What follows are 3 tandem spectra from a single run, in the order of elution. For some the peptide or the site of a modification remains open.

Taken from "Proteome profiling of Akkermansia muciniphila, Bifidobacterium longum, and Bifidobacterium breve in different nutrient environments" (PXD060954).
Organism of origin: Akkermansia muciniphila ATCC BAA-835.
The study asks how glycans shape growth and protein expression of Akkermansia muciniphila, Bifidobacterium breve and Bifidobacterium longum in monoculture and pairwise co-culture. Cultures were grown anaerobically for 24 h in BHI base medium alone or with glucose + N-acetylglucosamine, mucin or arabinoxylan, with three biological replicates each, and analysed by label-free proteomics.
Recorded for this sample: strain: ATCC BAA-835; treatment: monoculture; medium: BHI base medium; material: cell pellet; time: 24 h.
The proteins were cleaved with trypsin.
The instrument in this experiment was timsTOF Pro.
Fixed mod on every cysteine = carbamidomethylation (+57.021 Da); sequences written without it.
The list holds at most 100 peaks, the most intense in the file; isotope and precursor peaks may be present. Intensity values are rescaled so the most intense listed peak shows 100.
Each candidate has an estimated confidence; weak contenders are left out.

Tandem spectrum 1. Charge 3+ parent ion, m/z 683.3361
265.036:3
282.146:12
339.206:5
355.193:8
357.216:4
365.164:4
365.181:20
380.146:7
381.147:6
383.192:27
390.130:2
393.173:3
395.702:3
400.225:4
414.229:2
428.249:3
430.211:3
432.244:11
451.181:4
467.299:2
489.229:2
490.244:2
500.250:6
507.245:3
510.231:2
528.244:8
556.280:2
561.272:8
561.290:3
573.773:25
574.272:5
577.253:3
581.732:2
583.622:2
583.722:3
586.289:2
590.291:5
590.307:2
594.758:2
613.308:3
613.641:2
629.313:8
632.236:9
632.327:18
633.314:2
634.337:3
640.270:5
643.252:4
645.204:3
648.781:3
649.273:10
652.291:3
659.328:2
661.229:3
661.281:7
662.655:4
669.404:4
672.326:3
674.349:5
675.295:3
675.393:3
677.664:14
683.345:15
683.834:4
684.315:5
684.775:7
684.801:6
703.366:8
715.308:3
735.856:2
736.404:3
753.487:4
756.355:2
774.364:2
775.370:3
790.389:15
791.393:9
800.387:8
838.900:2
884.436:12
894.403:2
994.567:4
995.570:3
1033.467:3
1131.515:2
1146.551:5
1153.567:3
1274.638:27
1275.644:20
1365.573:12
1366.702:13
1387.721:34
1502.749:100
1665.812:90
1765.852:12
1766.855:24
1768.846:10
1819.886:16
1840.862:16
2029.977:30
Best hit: (pyro)-EVATYDLKPQMSAAEVADK
Estimated probability: 0.70
Annotation: 432.244 y_4; 561.290 y_5; 632.327 y_6; 703.366 y_7; 790.389 y_8; 395.702 y_8(2+); 1146.551 y_11; 573.773 y_11(2+); 1274.638 y_12; 1387.721 y_13; 1502.749 y_14; 1665.812 y_15; 1766.855 y_16; 613.308 y_17(3+); 282.146 b_3; 383.192 b_4; 661.281 b_6; 774.364 b_7; 414.229 y_4-H2O; 629.313 y_12-NH3(2+); 1819.886 y_17-H2O; 365.181 b_4-H2O; 528.244 b_5-H2O; 756.355 b_7-H2O; 884.436 b_8-H2O; 735.856 b_14-NH3(2+); 1768.846 b_17-H2O; 677.664 prec-NH3(3+); 357.216 int. DLK; 380.146 int. TYD; 451.181 int. ATYD; 467.299 int. LKPQ; 574.272 y_11(2+) isotope; 613.641 y_17(3+) isotope; 791.393 y_8 isotope; 1275.644 y_12 isotope

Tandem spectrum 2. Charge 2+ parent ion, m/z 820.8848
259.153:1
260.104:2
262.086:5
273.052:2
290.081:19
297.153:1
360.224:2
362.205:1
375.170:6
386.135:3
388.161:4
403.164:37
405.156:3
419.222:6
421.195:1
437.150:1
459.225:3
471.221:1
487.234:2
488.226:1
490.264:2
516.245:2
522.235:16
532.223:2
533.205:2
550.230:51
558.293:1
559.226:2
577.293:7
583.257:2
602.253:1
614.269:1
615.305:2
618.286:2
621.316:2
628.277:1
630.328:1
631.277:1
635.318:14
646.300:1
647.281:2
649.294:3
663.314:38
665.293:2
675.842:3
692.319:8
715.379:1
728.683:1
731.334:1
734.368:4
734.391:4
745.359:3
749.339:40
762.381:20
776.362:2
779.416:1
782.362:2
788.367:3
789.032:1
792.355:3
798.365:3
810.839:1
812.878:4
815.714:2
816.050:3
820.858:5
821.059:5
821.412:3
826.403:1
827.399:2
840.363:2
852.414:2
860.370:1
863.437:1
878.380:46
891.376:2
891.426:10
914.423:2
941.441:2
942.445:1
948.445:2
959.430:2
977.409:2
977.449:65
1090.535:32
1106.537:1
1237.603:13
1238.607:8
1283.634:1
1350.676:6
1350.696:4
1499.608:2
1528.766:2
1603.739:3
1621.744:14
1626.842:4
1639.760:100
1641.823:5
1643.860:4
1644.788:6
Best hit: CELFIVEGDSAGGSAK at M+1
Estimated probability: 0.99
Modified residues: only the fixed ones
Monoisotopic mass: 1638.7559 Da
Intensity explained: 77%
Residues whose order the peaks leave open: C1-E2, G13-K16
Annotation: 362.205 y_4; 419.222 y_5; 490.264 y_6; 577.293 y_7; 692.319 y_8; 749.339 y_9; 375.170 y_9(2+); 878.380 y_10; 977.449 y_11; 1090.535 y_12; 1237.603 y_13; 1350.696 y_14; 675.842 y_14(2+); 290.081 b_2; 403.164 b_3; 550.230 b_4; 663.314 b_5; 762.381 b_6; 891.426 b_7; 948.445 b_8; 731.334 y_9-H2O; 860.370 y_10-H2O; 959.430 y_11-H2O; 532.223 b_4-H2O; 262.086 a_2; 522.235 a_4; 635.318 a_5; 734.391 a_6; 1639.760 prec; 360.224 int. FIV; 1238.607 y_13 isotope

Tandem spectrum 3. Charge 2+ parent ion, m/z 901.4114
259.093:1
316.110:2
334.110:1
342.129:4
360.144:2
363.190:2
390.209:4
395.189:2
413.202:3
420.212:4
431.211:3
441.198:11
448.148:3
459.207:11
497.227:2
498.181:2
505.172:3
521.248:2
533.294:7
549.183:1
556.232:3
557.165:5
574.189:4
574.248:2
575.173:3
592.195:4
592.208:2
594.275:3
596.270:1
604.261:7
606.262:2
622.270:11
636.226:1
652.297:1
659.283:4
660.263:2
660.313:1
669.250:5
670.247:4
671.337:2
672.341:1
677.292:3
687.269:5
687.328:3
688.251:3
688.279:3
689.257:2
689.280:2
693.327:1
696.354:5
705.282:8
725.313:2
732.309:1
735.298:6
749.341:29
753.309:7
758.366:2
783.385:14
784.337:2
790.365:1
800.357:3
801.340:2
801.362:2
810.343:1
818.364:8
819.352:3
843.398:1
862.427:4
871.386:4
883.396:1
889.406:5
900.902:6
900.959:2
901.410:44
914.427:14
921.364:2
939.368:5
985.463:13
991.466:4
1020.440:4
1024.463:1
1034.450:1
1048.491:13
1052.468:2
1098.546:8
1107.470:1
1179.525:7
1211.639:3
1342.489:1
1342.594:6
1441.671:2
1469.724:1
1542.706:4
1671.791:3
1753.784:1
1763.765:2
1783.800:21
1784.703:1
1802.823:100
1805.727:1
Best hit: EETVYMGELPMMTNR at M+1
Estimated probability: 0.90
Modified residues: none
Monoisotopic mass: 1799.7892 Da
Intensity explained: 38%
Residues whose order the peaks leave open: T13-R15
Annotation: 390.209 y_3; 521.248 y_4; 652.297 y_5; 749.341 y_6; 862.427 y_7; 991.466 y_8; 1048.491 y_9; 1179.525 y_10; 1342.594 y_11; 1441.671 y_12; 1542.706 y_13; 259.093 b_2; 360.144 b_3; 459.207 b_4; 622.270 b_5; 753.309 b_6; 810.343 b_7; 939.368 b_8; 1052.468 b_9; 732.309 y_6-NH3; 342.129 b_3-H2O; 441.198 b_4-H2O; 604.261 b_5-H2O; 735.298 b_6-H2O; 921.364 b_8-H2O; 1034.450 b_9-H2O; 431.211 a_4; 594.275 a_5; 725.313 a_6; 1024.463 a_9; 900.902 prec(2+); 901.410 prec(2+) isotope